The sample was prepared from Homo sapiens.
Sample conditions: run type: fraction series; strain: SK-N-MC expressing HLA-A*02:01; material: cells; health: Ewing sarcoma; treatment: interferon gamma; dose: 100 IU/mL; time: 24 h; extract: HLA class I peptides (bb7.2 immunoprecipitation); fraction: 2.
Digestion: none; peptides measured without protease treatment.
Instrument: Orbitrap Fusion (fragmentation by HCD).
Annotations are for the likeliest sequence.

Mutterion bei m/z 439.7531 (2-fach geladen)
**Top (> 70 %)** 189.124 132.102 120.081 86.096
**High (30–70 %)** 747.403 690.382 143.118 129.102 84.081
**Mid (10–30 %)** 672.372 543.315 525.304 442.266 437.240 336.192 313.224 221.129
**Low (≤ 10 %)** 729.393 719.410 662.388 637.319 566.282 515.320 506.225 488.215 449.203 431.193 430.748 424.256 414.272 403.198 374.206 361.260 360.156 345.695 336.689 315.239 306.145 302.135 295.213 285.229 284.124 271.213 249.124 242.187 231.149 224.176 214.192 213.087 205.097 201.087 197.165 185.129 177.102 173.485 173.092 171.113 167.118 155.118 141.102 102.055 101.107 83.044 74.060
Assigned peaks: [(132.102, "y1 +L"), (189.124, "y2 +G"), (336.192, "y3 +F"), (437.240, "y4 +T"), (566.282, "y5 +E"), (637.319, "y6 +A"), (242.187, "b2 +KI"), (313.224, "b3 +A"), (442.266, "b4 +E"), (543.315, "b5 +T"), (690.382, "b6 +F"), (345.695, "b6++"), (747.403, "b7 +G"), (374.206, "b7++"), (171.113, "y2-H2O"), (224.176, "b2-H2O"), (295.213, "b3-H2O"), (424.256, "b4-H2O"), (525.304, "b5-H2O"), (672.372, "b6-H2O"), (336.689, "b6-H2O++"), (729.393, "b7-H2O"), (101.107, "a1"), (214.192, "a2"), (285.229, "a3"), (414.272, "a4"), (515.320, "a5"), (662.388, "a6"), (719.410, "a7"), (430.748, "p-H2O++"), (173.092, "internal-AE-CO"), (177.102, "internal-FG-CO"), (185.129, "internal-IA"), (201.087, "internal-AE"), (205.097, "internal-FG"), (221.129, "internal-TF-CO"), (249.124, "internal-TF"), (284.124, "internal-AET-H2O"), (302.135, "internal-AET"), (306.145, "internal-TFG"), (449.203, "internal-AETF"), (74.060, "immonium T"), (84.081, "immonium K-NH3"), (86.096, "immonium L/I"), (102.055, "immonium E"), (120.081, "immonium F")]
Assignment: KIAETFGL, 0.99
Formula: C41H67N9O12
Theoretical neutral mass: 877.4909 Da
Error: +0.8 ppm
Matched intensity: 85%
Cleavages seen: 6 of 7
Order not shown by the fragments: K1-I2